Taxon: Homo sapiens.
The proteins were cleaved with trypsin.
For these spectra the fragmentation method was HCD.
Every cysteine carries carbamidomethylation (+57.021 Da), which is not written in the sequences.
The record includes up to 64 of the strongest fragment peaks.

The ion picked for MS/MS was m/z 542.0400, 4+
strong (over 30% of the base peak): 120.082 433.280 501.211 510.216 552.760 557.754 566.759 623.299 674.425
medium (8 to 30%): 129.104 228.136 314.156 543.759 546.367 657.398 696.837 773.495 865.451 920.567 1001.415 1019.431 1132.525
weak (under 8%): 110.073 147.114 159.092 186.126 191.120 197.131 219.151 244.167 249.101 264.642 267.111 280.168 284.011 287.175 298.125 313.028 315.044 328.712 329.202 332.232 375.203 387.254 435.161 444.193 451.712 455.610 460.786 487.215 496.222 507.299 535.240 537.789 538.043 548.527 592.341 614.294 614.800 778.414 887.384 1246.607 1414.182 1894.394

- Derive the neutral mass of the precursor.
  By the relation M = (m/z − 1.00728) × 4, M is 2164.131 Da.

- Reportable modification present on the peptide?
  No modification to report.

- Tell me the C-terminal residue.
  Lysine, symbol K.

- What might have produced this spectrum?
  EHLGHESDNLLFVQITGKK - 0.90

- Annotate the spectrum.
  110.073 [immonium H], 120.082 [immonium F], 129.104 [y1-H2O+], 147.114 [y1+], 186.126 [internal-GK], 228.136 [internal-NL], 249.101 [b2-H2O+], 267.111 [b2+], 287.175 [internal-TGK], 328.712 [y6-H2O++], 329.202 [y6-NH3++], 332.232 [y3+], 375.203 [internal-FVQ], 387.254 [y7++], 433.280 [y4+], 444.193 [b8-H2O++], 460.786 [y8++], 501.211 [b9-H2O++], 510.216 [b9++], 537.789 [precursor-NH3++++], 538.043 [precursor-NH3++++ 13C], 546.367 [y5+], 557.754 [b10-H2O++], 566.759 [b10++], 614.294 [b11-H2O++], 614.800 [b11-H2O++ 13C], 623.299 [b11++], 657.398 [y6-NH3+], 674.425 [y6+], 696.837 [b12++], 773.495 [y7+], 920.567 [y8+], 1001.415 [b9-H2O+], 1019.431 [b9+]

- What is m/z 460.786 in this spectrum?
  The ion y8++ accounts for m/z 460.786: the last 8 residues (FVQITGKK), charge 2+.